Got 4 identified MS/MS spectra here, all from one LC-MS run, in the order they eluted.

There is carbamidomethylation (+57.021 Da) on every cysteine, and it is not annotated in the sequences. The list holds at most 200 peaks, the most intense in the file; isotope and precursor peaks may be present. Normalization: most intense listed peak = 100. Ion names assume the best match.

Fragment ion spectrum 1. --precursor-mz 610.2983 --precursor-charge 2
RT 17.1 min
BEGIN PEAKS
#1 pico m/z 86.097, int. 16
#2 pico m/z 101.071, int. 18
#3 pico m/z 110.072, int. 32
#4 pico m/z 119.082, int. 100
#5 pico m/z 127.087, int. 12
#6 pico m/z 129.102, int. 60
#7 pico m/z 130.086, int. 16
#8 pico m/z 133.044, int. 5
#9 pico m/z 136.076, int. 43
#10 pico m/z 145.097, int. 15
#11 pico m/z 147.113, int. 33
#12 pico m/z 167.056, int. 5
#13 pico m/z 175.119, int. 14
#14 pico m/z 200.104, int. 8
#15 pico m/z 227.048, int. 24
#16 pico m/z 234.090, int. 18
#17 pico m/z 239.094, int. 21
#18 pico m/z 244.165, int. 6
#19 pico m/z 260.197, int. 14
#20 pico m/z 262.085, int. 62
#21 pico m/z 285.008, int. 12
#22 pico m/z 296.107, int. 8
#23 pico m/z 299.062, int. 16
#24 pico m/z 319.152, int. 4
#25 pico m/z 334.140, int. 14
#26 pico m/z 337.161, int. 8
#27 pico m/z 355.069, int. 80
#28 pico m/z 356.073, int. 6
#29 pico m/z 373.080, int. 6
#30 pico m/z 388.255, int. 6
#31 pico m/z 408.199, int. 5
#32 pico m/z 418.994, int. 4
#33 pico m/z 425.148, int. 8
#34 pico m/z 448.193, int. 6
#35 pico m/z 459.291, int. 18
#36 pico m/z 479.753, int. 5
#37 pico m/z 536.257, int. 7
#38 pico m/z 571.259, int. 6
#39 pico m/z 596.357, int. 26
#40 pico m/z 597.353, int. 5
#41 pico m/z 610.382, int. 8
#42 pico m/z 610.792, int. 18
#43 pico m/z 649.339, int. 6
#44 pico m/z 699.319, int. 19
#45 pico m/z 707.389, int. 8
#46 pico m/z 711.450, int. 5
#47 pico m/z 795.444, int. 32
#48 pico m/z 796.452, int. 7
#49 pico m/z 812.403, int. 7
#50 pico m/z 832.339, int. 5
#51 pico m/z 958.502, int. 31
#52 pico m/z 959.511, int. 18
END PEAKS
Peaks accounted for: y1 +K at 147.113; y2 +I at 260.197; y3 +Q at 388.255; y4 +A at 459.291; y5 +H at 596.357; y7 +AQ at 795.444; y8 +Y at 958.502; b2 +TC at 262.085; b3 +Y at 425.148; b7 at 832.339; y1-H2O at 129.102; y1-NH3 at 130.086; y6-NH3 at 707.389; a2 at 234.090; internal-AQ at 200.104; internal-AQH at 337.161; internal-AQHA at 408.199; immonium L/I at 86.097; immonium Q at 101.071; immonium H at 110.072; immonium C(cam) at 133.044; immonium Y at 136.076; y7 isotope at 796.452; y8 isotope at 959.511
Putative peptide: TCYAQHAQIK (0.99)
Calculated monoisotopic mass: 1218.5815 Da; Source protein: Small ribosomal subunit protein eS1 (DPMN_115966, A0A9D4KNV9); Position in protein: 153-162; Taxon: Dreissena polymorpha

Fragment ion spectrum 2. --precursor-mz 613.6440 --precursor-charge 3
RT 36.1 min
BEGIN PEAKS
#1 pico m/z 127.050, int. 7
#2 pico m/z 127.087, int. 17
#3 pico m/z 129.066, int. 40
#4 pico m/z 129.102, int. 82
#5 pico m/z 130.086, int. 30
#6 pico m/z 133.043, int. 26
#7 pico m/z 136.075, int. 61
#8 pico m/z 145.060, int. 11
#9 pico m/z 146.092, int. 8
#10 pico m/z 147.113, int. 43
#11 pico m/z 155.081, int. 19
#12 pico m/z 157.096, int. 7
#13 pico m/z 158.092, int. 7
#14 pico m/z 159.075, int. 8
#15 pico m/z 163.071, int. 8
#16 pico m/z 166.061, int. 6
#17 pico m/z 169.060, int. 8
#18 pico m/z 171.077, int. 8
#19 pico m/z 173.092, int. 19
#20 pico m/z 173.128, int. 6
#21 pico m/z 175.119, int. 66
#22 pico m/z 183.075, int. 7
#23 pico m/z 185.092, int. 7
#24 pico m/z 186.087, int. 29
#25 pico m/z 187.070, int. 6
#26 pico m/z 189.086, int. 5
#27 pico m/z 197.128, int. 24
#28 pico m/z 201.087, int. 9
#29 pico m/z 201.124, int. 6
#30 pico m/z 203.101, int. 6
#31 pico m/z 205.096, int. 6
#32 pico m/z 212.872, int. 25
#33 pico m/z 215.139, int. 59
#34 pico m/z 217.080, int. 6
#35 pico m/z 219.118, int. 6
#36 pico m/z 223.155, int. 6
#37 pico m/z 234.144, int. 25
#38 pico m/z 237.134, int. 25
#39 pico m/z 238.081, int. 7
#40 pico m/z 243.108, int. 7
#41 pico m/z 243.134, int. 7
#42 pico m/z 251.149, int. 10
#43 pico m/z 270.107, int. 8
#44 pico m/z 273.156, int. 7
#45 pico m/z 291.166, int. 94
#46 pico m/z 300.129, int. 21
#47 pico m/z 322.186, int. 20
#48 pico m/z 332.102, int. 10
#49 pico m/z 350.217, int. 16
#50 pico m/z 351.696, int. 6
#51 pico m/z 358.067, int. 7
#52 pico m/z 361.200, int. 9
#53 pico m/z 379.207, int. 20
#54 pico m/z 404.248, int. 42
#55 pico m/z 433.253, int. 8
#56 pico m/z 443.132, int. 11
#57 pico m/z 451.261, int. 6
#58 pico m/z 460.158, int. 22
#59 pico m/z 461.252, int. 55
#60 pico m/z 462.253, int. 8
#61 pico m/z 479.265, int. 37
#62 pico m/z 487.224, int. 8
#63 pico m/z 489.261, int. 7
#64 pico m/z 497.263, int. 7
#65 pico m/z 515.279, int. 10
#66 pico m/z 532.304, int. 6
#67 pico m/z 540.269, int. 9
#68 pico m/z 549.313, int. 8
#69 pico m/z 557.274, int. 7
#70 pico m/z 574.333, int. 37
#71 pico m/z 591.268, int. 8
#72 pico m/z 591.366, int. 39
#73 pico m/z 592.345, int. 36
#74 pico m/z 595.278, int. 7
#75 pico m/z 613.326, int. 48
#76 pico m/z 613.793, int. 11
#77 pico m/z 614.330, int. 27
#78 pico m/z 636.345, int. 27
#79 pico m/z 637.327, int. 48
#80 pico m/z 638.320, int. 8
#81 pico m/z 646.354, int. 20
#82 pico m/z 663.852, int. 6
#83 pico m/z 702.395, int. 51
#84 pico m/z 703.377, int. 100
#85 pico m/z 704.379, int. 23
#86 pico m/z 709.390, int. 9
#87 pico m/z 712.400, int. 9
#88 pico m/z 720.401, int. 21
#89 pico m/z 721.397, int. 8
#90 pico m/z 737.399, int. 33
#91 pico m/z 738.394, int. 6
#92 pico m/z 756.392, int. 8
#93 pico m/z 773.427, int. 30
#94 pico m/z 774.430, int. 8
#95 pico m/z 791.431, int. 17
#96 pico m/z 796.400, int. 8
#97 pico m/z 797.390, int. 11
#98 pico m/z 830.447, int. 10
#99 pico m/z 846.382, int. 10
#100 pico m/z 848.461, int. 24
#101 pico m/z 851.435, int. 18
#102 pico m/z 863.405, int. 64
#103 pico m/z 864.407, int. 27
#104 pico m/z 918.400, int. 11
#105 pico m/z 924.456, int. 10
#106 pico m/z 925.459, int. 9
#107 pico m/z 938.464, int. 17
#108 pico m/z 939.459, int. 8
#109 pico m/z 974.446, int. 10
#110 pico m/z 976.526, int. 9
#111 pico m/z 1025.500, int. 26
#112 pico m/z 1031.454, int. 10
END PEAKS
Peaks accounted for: y1 +K at 147.113; y2 +S at 234.144; y3 +G at 291.166; y4 +I at 404.248; y5 +Q at 532.304; y6 +N at 646.354; y7 +G at 703.377; y8 +C at 863.405; b2 +EI at 243.134; b4 +VH at 479.265; b5 +I at 592.345; b6 +Q at 720.401; b7 +A at 791.431; b8 +G at 848.461; b9 +Q at 976.526; y1-H2O at 129.102; y1-NH3 at 130.086; y3-H2O at 273.156; y5-NH3 at 515.279; y8-NH3 at 846.382; y9-NH3 at 974.446; y9-H2O(2+) at 487.224; y10-NH3 at 1031.454; b4-H2O at 461.252; b5-H2O at 574.333; b6-H2O at 702.395; b6-H2O(2+) at 351.696; b7-H2O at 773.427; b8-H2O at 830.447; a2 at 215.139; internal-GS-H2O at 127.050; internal-AG at 129.066; internal-GS at 145.060; internal-GQ-CO at 158.092; internal-GQ at 186.087; internal-HI-CO at 223.155; internal-VH at 237.134; internal-NQ at 243.108; internal-HI at 251.149; internal-GNQ at 300.129; internal-CGN at 332.102; internal-IVH at 350.217; internal-HIQ at 379.207; internal-QCGN at 460.158; immonium C(cam) at 133.043; b4-H2O isotope at 462.253; y7 isotope at 704.379; b7-H2O isotope at 774.430; y8 isotope at 864.407
Putative peptide: EIVHIQAGQCGNQIGSK (0.99)
Calculated monoisotopic mass: 1837.9105 Da; Source protein: Tubulin beta chain (DPMN_082856, A0A9D3Y8V0); Position in protein: 3-19; Taxon: Dreissena polymorpha

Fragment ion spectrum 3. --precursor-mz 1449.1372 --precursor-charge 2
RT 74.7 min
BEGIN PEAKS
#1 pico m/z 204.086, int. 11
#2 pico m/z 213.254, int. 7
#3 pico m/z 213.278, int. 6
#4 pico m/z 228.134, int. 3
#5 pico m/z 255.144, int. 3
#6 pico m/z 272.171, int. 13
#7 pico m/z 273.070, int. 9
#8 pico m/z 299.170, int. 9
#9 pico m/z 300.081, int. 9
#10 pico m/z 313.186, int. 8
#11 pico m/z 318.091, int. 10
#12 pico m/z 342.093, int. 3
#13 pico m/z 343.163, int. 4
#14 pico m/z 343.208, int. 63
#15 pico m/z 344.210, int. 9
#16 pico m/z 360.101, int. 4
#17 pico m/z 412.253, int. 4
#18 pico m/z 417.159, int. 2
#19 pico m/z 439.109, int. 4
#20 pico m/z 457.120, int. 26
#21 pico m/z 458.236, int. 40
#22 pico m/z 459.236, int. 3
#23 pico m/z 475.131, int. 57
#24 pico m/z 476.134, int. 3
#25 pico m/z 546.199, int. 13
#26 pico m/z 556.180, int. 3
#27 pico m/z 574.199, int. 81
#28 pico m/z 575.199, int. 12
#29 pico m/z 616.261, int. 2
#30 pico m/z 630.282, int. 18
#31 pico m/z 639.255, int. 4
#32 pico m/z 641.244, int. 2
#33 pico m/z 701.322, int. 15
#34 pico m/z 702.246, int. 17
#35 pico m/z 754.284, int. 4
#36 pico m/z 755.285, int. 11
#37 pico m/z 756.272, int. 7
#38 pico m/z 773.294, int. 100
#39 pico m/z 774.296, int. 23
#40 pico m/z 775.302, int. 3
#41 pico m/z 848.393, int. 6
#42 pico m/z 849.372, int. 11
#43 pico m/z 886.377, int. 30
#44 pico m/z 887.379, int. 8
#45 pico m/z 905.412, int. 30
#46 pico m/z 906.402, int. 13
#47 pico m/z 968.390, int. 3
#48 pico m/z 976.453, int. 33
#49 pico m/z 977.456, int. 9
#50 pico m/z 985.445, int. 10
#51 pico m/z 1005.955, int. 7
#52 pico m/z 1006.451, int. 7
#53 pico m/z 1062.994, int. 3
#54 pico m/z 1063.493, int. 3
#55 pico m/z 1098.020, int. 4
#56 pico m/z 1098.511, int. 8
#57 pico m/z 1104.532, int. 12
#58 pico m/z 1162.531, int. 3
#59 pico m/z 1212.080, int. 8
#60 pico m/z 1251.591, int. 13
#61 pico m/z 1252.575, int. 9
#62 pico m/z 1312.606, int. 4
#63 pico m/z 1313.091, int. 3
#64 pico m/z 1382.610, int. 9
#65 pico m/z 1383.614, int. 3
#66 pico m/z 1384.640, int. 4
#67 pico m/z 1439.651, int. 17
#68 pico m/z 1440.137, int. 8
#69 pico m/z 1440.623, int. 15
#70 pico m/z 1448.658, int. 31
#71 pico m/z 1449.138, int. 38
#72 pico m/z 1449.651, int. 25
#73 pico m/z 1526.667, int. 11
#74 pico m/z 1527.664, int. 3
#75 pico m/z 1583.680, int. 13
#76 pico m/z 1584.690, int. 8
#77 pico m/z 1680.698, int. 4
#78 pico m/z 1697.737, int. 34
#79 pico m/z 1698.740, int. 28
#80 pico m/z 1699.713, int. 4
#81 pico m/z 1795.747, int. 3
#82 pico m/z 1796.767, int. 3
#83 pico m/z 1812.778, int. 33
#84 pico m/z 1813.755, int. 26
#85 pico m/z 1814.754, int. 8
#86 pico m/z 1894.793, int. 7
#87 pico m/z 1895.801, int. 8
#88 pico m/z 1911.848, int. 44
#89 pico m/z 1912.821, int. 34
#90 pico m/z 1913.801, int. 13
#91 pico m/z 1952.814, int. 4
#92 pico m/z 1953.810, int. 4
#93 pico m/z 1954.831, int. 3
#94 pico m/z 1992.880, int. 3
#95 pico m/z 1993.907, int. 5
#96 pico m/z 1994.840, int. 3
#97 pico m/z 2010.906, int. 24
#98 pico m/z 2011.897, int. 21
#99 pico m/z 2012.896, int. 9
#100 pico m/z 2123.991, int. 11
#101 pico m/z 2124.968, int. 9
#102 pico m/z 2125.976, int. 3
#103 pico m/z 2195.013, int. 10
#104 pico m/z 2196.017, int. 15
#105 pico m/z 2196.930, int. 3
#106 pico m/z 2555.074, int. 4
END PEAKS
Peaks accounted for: y2 +PR at 272.171; y3 +A at 343.208; y4 +D at 458.236; y6 +GD at 630.282; y7 +A at 701.322; y8 +F at 848.393; y9 +G at 905.412; y10 +A at 976.453; y11 +K at 1104.532; b19 at 1992.880; b21 +GF at 2196.930; b25 at 2555.074; y2-NH3 at 255.144; precursor-NH3(2+) at 1440.623; precursor(2+) at 1449.138; internal-DDE-H2O at 342.093; internal-DDE at 360.101; y3 isotope at 344.210; y4 isotope at 459.236; y10 isotope at 977.456; precursor(2+) isotope at 1449.651
Putative peptide: CDDEVAALVVDNGSGMCKAGFAGDDAPR (0.90)
Calculated monoisotopic mass: 2896.2426 Da; Source protein: Actin (DPMN_146333, A0A9D4F5N1); Position in protein: 2-29; Taxon: Dreissena polymorpha

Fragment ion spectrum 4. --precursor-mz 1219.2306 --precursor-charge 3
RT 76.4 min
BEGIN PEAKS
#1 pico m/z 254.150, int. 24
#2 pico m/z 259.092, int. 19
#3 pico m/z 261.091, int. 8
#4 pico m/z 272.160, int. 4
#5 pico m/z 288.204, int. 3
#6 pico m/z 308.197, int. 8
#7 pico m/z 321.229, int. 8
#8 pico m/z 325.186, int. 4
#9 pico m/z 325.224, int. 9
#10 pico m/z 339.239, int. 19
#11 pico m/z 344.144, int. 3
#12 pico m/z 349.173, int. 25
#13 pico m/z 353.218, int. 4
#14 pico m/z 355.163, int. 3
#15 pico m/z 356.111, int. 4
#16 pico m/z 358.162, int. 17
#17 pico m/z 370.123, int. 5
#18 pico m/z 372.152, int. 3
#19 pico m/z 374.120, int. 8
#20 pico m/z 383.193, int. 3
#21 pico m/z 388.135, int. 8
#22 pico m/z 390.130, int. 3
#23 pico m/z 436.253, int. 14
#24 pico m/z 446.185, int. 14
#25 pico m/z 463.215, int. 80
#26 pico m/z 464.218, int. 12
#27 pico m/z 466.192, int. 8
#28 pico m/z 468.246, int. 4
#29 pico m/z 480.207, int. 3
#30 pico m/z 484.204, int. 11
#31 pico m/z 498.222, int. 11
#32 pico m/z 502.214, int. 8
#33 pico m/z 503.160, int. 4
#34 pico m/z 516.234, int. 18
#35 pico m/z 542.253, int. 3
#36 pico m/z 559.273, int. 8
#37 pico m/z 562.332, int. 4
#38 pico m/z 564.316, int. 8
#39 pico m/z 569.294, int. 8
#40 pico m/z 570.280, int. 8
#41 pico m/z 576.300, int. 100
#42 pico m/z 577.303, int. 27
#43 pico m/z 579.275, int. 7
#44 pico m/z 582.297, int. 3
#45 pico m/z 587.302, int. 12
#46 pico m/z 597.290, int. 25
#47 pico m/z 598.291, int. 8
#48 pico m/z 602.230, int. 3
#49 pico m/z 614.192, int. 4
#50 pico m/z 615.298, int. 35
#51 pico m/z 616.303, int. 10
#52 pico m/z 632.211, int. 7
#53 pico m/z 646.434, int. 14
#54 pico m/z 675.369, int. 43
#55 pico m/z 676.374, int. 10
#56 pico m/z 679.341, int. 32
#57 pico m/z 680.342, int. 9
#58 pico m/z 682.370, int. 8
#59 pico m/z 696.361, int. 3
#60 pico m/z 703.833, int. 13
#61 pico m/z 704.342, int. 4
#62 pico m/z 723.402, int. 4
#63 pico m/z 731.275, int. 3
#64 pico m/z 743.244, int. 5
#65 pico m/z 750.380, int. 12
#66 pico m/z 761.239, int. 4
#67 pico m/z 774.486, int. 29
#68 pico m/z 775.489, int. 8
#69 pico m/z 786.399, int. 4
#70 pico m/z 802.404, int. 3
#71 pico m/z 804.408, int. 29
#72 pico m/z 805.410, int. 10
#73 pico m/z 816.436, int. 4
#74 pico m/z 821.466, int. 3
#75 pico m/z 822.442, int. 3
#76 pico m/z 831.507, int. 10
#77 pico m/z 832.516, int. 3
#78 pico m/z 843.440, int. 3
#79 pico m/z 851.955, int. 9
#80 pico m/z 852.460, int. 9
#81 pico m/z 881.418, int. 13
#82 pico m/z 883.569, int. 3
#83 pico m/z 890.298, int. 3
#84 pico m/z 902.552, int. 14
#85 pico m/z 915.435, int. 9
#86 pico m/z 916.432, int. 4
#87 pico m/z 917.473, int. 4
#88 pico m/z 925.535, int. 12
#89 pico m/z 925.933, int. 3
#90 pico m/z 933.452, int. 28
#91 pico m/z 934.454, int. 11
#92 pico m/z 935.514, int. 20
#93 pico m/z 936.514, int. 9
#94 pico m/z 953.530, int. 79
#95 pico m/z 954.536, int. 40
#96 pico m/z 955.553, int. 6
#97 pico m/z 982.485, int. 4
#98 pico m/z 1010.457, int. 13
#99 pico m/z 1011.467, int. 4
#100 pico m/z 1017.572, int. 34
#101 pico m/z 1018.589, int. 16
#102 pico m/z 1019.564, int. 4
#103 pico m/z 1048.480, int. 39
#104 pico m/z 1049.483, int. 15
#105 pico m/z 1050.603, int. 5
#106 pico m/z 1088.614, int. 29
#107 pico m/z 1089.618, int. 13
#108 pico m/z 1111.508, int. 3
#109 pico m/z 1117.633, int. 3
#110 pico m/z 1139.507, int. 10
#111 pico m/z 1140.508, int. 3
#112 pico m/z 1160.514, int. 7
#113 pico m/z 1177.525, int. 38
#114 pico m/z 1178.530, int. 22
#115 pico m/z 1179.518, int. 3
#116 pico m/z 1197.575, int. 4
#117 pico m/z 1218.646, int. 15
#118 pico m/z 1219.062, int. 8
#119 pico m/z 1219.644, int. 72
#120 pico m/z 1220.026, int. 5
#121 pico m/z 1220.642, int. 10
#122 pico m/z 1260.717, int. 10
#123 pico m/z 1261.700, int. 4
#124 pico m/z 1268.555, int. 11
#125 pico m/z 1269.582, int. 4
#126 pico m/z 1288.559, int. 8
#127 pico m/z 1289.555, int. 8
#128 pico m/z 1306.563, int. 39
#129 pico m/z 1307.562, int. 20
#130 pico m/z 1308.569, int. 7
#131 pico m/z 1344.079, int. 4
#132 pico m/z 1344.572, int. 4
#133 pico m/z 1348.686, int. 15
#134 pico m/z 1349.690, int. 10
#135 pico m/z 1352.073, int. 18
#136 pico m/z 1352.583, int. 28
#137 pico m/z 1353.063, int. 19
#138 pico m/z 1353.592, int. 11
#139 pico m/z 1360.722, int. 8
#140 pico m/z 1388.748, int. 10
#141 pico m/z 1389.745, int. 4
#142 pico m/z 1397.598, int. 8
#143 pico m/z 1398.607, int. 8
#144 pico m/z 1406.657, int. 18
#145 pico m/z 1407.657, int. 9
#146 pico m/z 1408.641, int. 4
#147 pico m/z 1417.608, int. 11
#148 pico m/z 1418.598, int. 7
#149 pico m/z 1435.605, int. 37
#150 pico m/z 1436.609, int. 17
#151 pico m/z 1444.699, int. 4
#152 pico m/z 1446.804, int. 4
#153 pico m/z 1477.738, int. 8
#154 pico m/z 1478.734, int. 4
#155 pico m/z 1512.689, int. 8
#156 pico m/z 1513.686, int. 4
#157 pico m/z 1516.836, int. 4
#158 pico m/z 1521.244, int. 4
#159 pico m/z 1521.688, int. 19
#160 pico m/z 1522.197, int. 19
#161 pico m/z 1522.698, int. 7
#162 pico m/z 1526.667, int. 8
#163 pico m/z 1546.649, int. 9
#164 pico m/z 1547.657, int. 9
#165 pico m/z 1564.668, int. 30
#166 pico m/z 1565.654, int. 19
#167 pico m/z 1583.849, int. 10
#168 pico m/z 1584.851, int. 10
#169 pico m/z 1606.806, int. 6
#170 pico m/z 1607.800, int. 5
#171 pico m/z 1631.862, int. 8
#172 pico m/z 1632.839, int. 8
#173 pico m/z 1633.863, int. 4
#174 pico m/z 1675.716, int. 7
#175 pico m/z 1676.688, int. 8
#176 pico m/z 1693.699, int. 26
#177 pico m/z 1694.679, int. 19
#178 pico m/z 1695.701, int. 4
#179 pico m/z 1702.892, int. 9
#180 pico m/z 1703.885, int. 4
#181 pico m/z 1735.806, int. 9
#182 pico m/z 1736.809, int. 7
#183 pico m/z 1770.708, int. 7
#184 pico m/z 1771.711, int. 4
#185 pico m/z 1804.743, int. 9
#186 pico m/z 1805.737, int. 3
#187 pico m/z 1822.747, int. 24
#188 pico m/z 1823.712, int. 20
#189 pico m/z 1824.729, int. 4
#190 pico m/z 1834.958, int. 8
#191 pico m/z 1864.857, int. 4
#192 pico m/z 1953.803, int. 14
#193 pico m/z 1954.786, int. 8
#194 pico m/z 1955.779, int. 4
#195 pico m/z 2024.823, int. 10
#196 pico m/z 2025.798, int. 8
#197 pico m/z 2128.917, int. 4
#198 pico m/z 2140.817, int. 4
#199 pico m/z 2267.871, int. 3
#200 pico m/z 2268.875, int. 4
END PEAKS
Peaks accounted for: y3 +DSK at 349.173; y4 +N at 463.215; y5 +L at 576.300; y6 +V at 675.369; y7 +E at 804.408; y8 +E at 933.452; y9 +D at 1048.480; y10 +E at 1177.525; y11 +E at 1306.563; y12 +E at 1435.605; y13 +E at 1564.668; y14 +E at 1693.699; y15 +E at 1822.747; y16 +M at 1953.803; y17 +A at 2024.823; y20 +GAD at 2267.871; y24(2+) at 1352.073; b3 +GTI at 272.160; b5 +ED at 516.234; b6 +V at 615.298; b9 +PKL at 953.530; b12 +PPL at 1260.717; b14(2+) +QG at 723.402; b15 +A at 1516.836; b16 +D at 1631.862; b16(2+) at 816.436; b17 +A at 1702.892; b17(2+) at 851.955; b18(2+) +M at 917.473; y4-NH3 at 446.185; y5-NH3 at 559.273; y7-H2O at 786.399; y8-H2O at 915.435; y11-H2O at 1288.559; y12-H2O at 1417.608; y13-H2O at 1546.649; y14-NH3 at 1676.688; y15-H2O at 1804.743; y27-NH3(2+) at 1512.689; b3-H2O at 254.150; b4-H2O at 383.193; b5-H2O at 498.222; b6-H2O at 597.290; b8-H2O at 822.442; b9-H2O at 935.514; b17-NH3(2+) at 843.440; a6 at 587.302; a9 at 925.535; internal-EE at 259.092; internal-ME at 261.091; internal-LPP at 308.197; internal-VPK at 325.224; internal-PKL at 339.239; internal-EDV at 344.144; internal-EED-H2O at 356.111; internal-IED at 358.162; internal-EEE-H2O at 370.123; internal-QGAD at 372.152; internal-EED at 374.120; internal-EEE at 388.135; internal-PPLQ at 436.253; internal-EEED at 503.160; internal-PPLQGA at 564.316; internal-PKLPPL at 646.434; y4 isotope at 464.218; y5 isotope at 577.303; b6-H2O isotope at 598.291; b6 isotope at 616.303; y6 isotope at 676.374; y7 isotope at 805.410; b17(2+) isotope at 852.460; y8-H2O isotope at 916.432; y8 isotope at 934.454; b9-H2O isotope at 936.514; b9 isotope at 954.536; y9 isotope at 1049.483; y10 isotope at 1178.530; y11-H2O isotope at 1289.555; y11 isotope at 1307.562; y11 2nd isotope at 1308.569; y24(2+) isotope at 1352.583; y12 isotope at 1436.609; y13-H2O isotope at 1547.657; b17 isotope at 1703.885; y15-H2O isotope at 1805.737; y20 isotope at 2268.875
Putative peptide: GTIEDVPKLPPLQGADAMEEEEEEDEEVLNDSK (0.99)
Calculated monoisotopic mass: 3654.6618 Da; Source protein: Uncharacterized protein (DPMN_010682, A0A9D4N0C4); Position in protein: 3-35; Taxon: Dreissena polymorpha

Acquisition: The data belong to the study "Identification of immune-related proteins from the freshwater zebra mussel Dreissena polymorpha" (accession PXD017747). Source organism: Dreissena polymorpha. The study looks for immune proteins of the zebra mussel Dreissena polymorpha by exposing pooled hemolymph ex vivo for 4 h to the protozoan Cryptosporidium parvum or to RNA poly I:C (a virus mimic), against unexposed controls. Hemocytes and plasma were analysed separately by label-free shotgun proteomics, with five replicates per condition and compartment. Peptides were generated by digestion with trypsin. MS used: Q Exactive HF.